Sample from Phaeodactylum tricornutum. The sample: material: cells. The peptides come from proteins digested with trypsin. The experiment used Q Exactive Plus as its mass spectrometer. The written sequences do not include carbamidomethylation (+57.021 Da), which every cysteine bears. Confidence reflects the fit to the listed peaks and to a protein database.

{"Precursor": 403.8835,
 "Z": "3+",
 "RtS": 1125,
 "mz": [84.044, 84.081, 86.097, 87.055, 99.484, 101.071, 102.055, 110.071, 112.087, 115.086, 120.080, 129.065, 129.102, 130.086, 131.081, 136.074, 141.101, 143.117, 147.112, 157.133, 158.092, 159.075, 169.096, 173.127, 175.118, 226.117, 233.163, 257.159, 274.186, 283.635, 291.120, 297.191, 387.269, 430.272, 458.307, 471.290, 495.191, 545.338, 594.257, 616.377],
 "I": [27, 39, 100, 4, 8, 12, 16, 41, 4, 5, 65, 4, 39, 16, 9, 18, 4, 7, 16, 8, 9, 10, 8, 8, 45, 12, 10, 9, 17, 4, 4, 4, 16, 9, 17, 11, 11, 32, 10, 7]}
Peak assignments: 175.118 is y1 +R, 274.186 is y2 +V, 387.269 is y3 +L, 458.307 is y4 +A, 545.338 is y5 +S, 616.377 is y6 +A, 495.191 is b5, 594.257 is b6 +V, 158.092 is y1-NH3, 257.159 is y2-NH3, 291.120 is b3-H2O, 131.081 is internal AS-CO, 159.075 is internal AS, 84.044 is immonium E-H2O, 86.097 is immonium L/I, 87.055 is immonium N, 102.055 is immonium E, 110.071 is immonium H, 112.087 is immonium R-NH3
Matches:
1. GNHGEVASALVR (0.99)
Modified residues: none
Elemental formula: C50H84N18O17
Precursor error: +2.1 ppm
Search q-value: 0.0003
Measured neutral mass: 1208.629 Da